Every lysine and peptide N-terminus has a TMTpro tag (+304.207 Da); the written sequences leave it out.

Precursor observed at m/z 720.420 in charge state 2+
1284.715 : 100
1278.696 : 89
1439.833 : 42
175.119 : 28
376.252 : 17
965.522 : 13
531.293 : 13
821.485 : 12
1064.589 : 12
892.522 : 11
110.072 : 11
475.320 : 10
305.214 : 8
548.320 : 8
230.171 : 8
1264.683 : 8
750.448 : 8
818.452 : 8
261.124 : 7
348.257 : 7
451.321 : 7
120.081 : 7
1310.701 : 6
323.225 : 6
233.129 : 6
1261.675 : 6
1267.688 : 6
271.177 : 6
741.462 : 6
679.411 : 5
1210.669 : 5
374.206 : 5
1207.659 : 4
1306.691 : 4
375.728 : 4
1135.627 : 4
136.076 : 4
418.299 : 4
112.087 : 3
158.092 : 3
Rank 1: AVFGAAAPYLR - very strong
Modified residues: only the fixed ones; Formula: C62[13C]7H107N15[15N]2O16; Calculated monoisotopic mass: 1438.8257 Da; Cleavages seen: 8 of 10; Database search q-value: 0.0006; Protein match: Myosin-7 (MYH7, P12883); Residues: 7-17; Organism: Homo sapiens; Specificity: one end was not made by the enzyme
What each peak is:
1284.715 : 100 [?]
1278.696 : 89 [?]
1439.833 : 42 [prec]
175.119 : 28 [y1]
376.252 : 17 [b1]
965.522 : 13 [y9]
531.293 : 13 [y4-NH3]
821.485 : 12 [b6]
1064.589 : 12 [y10]
892.522 : 11 [b7]
110.072 : 11 [?]
475.320 : 10 [b2]
305.214 : 8 [tag ion]
548.320 : 8 [y4]
230.171 : 8 [?]
1264.683 : 8 [?]
750.448 : 8 [b5]
818.452 : 8 [y8]
261.124 : 7 [?]
348.257 : 7 [a1]
451.321 : 7 [?]
120.081 : 7 [imm F]
1310.701 : 6 [?]
323.225 : 6 [?]
233.129 : 6 [?]
1261.675 : 6 [?]
1267.688 : 6 [?]
271.177 : 6 [y2-NH3]
741.462 : 6 [?]
679.411 : 5 [b4]
1210.669 : 5 [?]
374.206 : 5 [internal-PYL]
1207.659 : 4 [?]
1306.691 : 4 [?]
375.728 : 4 [?]
1135.627 : 4 [?]
136.076 : 4 [imm Y]
418.299 : 4 [?]
112.087 : 3 [imm R-NH3]
158.092 : 3 [y1-NH3]

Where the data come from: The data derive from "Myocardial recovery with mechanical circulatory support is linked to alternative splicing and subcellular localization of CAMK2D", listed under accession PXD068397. In terms of species, the sample is from Homo sapiens. Proteolysis: trypsin. Which instrument? Q Exactive HF-X. Note that fragments of known charge are reported as if singly charged.